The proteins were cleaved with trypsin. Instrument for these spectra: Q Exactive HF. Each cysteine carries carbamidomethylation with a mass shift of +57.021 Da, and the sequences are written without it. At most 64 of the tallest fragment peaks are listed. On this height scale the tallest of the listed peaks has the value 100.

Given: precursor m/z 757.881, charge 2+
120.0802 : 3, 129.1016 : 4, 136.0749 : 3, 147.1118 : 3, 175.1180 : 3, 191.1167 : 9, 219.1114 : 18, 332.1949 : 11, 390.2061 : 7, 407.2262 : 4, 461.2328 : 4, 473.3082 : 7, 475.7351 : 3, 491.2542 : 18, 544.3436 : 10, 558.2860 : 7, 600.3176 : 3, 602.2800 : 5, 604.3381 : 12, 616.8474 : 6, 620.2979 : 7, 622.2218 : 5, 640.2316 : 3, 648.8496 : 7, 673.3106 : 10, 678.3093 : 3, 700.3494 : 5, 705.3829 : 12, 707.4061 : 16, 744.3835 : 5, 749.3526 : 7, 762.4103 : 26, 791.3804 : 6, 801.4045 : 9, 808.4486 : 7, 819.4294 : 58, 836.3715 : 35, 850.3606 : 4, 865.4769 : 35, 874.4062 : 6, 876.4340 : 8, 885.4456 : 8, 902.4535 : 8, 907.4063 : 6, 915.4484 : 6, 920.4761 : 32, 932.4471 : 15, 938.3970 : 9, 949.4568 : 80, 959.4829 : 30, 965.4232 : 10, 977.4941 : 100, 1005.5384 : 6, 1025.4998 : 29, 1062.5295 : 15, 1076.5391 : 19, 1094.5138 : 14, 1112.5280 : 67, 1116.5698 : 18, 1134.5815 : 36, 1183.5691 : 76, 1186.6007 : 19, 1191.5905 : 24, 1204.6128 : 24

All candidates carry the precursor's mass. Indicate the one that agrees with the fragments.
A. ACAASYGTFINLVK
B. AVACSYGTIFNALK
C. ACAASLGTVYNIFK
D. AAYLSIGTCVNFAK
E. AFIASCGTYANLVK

AFIASCGTYANLVK, labeled E. Matched b and y ion counts: 2 for A, 1 for B, 1 for C, 1 for D and 11 for E.

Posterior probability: 99%
Labelled peaks:
120.0802  imm(F)
129.1016  y1-H2O
136.0749  imm(Y)
147.1118  y1
191.1167  a2
219.1114  b2
332.1949  b3
473.3082  y4
544.3436  y5
707.4061  y6
808.4486  y7
865.4769  y8
1025.4998  y9
1094.5138  y10-H2O
1112.5280  y10
1183.5691  y11